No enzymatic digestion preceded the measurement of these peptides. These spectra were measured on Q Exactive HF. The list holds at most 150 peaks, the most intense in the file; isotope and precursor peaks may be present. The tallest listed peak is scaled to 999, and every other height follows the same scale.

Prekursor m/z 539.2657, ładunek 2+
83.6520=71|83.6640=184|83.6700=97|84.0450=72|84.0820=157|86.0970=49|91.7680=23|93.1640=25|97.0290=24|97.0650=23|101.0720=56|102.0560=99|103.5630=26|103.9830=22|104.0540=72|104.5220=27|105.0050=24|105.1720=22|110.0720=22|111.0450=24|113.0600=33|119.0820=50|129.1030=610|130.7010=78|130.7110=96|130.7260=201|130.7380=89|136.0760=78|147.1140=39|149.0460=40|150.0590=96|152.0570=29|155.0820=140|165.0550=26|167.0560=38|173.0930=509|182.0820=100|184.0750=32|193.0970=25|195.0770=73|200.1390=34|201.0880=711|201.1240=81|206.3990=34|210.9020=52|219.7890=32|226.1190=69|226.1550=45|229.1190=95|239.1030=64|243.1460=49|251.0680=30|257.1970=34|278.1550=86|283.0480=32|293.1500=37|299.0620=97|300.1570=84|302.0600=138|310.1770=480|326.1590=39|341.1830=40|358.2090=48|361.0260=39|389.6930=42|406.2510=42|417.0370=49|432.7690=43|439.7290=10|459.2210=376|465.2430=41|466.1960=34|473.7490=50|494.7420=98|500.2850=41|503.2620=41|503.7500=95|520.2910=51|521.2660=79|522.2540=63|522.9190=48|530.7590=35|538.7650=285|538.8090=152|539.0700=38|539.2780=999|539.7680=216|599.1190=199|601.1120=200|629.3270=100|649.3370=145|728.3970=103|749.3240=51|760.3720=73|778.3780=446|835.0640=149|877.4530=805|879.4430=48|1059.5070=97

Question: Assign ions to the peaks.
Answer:
m/z 84.05: imm. E-18
m/z 84.08: imm. K-17
m/z 102.06: imm. E
m/z 104.05: imm. M
m/z 150.06: y_1
m/z 173.09: a_2
m/z 201.09: b_2
m/z 278.16: y_2
m/z 300.16: b_3
m/z 389.69: y_6^2+
m/z 406.25: y_3
m/z 494.74: y_8-18^2+
m/z 500.29: ENKK internal
m/z 503.26: y_4-17
m/z 503.75: y_8^2+
m/z 520.29: y_4
m/z 530.76: precursor-17^2+
m/z 649.34: y_5
m/z 760.37: y_6-18
m/z 778.38: y_6
m/z 877.45: y_7

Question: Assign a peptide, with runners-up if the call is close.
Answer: AEVEENKKM
Match confidence: 99%

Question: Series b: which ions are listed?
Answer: b2 and b3.

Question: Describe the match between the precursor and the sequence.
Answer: From the calculated m/z, 539.2659, an error of -0.3 ppm follows.

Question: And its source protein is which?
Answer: Chromodomain-helicase-DNA-binding protein 4 (CHD4, Q14839), residues 1522 to 1530.